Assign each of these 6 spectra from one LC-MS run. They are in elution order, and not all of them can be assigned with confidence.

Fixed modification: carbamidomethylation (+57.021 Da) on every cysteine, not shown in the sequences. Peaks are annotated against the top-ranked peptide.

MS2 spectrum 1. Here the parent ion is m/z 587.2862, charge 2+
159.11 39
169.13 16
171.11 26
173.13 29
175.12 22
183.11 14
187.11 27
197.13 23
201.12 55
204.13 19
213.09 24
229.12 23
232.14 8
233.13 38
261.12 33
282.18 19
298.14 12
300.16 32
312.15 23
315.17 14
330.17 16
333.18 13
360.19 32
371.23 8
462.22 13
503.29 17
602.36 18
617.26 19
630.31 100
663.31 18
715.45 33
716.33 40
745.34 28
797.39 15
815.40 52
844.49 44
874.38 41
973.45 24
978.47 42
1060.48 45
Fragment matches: none
ID: unknown

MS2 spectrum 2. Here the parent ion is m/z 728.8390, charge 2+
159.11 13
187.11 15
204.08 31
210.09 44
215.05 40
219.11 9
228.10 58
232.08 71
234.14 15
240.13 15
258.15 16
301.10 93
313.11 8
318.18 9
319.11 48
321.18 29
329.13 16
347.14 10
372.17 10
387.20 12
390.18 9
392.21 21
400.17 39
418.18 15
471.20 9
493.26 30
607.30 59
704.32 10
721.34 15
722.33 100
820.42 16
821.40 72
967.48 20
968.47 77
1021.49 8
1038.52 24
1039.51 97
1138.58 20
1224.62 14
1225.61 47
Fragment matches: 159.11 [int(SV-CO)]; 187.11 [int(SV)]; 204.08 [a2]; 219.11 [int(AF)]; 232.08 [b2]; 234.14 [y2]; 240.13 [int(SVA-H2O)]; 258.15 [int(SVA)]; 301.10 [b3-H2O]; 318.18 [int(VAF)]; 319.11 [b3]; 321.18 [y3]; 347.14 [int(CSV)]; 392.21 [y4]; 400.17 [b4-H2O]; 418.18 [b4]; 471.20 [b5-H2O]; 493.26 [y5]; 607.30 [y6]; 704.32 [y7-H2O]; 722.33 [y7]; 821.40 [y8]; 968.47 [y9]; 1021.49 [y10-H2O]; 1039.51 [y10]; 1138.58 [y11]; 1225.61 [y12]
ID: ACSVAFVN[Deamidated]NTASSK (strong, 95%)
Monoisotopic mass: 1455.6664 Da
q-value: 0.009

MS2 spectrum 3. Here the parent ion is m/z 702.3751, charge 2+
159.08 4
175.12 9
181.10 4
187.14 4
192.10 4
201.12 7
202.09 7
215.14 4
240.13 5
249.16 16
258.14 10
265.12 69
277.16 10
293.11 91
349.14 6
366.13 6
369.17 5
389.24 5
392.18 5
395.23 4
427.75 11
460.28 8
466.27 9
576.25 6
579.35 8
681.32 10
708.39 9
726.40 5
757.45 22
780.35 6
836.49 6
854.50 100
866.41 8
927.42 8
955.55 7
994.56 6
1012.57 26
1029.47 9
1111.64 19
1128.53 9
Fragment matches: 159.08 [int(GT)]; 258.14 [y2-H2O]; 265.12 [a2]; 293.11 [b2]; 369.17 [int(GTPP[Oxidation])]; 389.24 [y3]; 392.18 [b3]; 395.23 [int(PP[Oxidation]AL)]; 427.75 [y8²⁺]; 460.28 [y4]; 466.27 [int(PP[Oxidation]ALA)]; 579.35 [int(PP[Oxidation]ALAL)]; 757.45 [y7]; 836.49 [y8-H2O]; 854.50 [y8]; 955.55 [y9]; 994.56 [y10-H2O]; 1012.57 [y10]; 1111.64 [y11]
ID: YEVGTPP[Oxidation]ALALEK (moderate, 70%)

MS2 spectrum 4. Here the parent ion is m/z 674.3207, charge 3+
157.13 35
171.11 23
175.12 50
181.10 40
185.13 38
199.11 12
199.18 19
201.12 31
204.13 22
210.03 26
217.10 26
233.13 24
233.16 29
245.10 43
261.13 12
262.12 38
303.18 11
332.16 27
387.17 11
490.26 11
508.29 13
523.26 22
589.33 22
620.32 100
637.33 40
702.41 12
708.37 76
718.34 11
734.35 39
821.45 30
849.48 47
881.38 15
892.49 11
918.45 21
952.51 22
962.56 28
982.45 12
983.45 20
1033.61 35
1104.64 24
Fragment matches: 175.12 [y1]; 199.18 [a2]; 303.18 [y3]; 523.26 [y5]; 620.32 [y6]; 734.35 [y7]; 881.38 [y8]; 982.45 [y9]
ID: LISTCGFFITM[Oxidation]NPGYAGR (strong, 90%)
Monoisotopic mass: 2019.9547 Da
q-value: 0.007
Cleavage: one end was not made by the enzyme

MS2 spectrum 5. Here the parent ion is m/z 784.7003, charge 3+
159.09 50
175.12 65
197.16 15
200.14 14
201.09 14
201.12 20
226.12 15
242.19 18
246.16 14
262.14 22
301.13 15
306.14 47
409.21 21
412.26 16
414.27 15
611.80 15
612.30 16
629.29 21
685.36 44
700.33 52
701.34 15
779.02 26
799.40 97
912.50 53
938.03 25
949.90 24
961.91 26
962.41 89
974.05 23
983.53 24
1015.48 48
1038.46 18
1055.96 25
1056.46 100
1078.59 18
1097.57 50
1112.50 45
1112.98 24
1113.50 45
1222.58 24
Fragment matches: 242.19 [b2]; 262.14 [y2]; 306.14 [y5-H2O²⁺]; 409.21 [y3]; 412.26 [b4-H2O]; 629.29 [y5]; 700.33 [y6]; 779.02 [parent-NH3³⁺]; 799.40 [y7]; 961.91 [y18²⁺]; 1015.48 [y9]; 1055.96 [y20²⁺]; 1112.50 [y21²⁺]
ID: KLSTPQGDCSGLASEVAGYFDK and a sodium ion in place of a proton (+21.982 Da), position not fixed by the fragments (weak, 40%)

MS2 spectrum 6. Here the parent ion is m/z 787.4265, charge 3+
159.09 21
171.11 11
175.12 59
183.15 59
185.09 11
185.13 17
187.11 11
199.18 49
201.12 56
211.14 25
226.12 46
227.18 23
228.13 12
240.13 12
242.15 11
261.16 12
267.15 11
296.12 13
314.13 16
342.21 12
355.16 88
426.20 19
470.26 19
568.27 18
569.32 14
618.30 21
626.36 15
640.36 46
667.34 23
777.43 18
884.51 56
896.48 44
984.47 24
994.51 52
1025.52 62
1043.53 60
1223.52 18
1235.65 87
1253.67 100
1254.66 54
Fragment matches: 171.11 [int(VA)]; 175.12 [y1]; 183.15 [int(IP-CO)]; 199.18 [a2]; 211.14 [int(IP)]; 226.12 [int(PQ)]; 227.18 [b2]; 228.13 [int(AGV)]; 261.16 [int(FL)]; 267.15 [y4²⁺]; 342.21 [b3]; 355.16 [int(PQE)]; 426.20 [int(APQE)]; 470.26 [b5]; 569.32 [b6]; 640.36 [b7]; 896.48 [y15²⁺]; 994.51 [b10]; 1025.52 [y8-H2O]; 1043.53 [y8]; 1235.65 [y10-H2O]
ID: LLDAGVAPQEIPLPHEFLMNR (weak, 50%)

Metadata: Cleavage enzyme: trypsin. The instrument was Q Exactive.